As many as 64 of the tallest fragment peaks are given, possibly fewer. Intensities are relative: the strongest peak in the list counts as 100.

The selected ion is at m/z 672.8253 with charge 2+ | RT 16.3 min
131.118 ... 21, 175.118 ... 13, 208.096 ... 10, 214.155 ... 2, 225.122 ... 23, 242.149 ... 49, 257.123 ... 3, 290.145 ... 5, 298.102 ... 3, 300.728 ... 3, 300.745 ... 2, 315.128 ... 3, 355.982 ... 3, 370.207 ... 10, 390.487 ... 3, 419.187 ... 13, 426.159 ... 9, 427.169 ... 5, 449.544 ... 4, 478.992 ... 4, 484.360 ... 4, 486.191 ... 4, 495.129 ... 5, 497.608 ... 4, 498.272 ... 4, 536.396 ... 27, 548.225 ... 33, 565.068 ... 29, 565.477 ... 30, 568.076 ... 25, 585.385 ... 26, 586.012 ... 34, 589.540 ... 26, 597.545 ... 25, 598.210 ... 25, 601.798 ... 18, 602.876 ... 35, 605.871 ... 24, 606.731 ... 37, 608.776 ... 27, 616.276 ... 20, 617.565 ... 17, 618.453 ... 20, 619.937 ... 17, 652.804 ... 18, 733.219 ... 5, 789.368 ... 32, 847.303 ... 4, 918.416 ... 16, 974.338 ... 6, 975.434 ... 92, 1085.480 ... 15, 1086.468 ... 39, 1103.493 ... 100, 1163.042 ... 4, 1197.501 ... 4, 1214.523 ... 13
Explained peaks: 175.118: y1 +R | 290.145: y2 +D | 419.187: y3 +E | 548.225: y4 +E | 789.368: y6 +LQ | 918.416: y7 +E | 975.434: y8 +G | 1103.493: y9 +Q | 616.276: y10^2 +Q | 242.149: b2 +LQ | 370.207: b3 +Q | 1085.480: y9-H2O | 1086.468: y9-NH3 | 1214.523: y10-NH3 | 225.122: b2-NH3 | 214.155: a2 | 257.123: internal QQ | 315.128: internal QGE
Top hit: LQQGELQEEDR
Estimated confidence: 0.99
Modified residues: none
Theoretical neutral mass: 1343.6317 Da
Matched intensity: 46%
Source protein: Dynein heavy chain (SS50377_13758, V6LR57)
Protein positions: 2498-2508
Order taken from the database: L6-Q7

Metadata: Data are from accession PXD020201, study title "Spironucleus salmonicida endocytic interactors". Sample from Spironucleus salmonicida. Sample conditions: extract: native anti-HA co-immunoprecipitation eluate. The protease used was trypsin. Acquisition instrument: Orbitrap Fusion Lumos.